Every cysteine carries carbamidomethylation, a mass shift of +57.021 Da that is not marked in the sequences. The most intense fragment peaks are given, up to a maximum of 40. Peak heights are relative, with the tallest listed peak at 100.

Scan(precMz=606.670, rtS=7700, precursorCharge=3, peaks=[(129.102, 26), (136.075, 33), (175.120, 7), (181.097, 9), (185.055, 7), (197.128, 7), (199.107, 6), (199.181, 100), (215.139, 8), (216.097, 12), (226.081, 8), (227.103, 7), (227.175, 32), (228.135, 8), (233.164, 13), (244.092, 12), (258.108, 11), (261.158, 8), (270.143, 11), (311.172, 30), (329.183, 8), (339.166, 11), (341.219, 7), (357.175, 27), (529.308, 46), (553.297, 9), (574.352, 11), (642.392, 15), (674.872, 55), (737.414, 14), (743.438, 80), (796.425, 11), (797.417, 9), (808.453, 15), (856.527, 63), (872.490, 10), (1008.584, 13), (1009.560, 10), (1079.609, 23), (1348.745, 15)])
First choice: unknown
Precursor neutral mass: 1816.988 Da

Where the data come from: Sample details: organism: Thalassiosira pseudonana; strain: CCMP1335; material: whole cells; treatment: zinc added (no cobalt); time: log phase; medium: EDTA-buffered trace metal seawater medium. The protease here was trypsin. Measured on Q Exactive.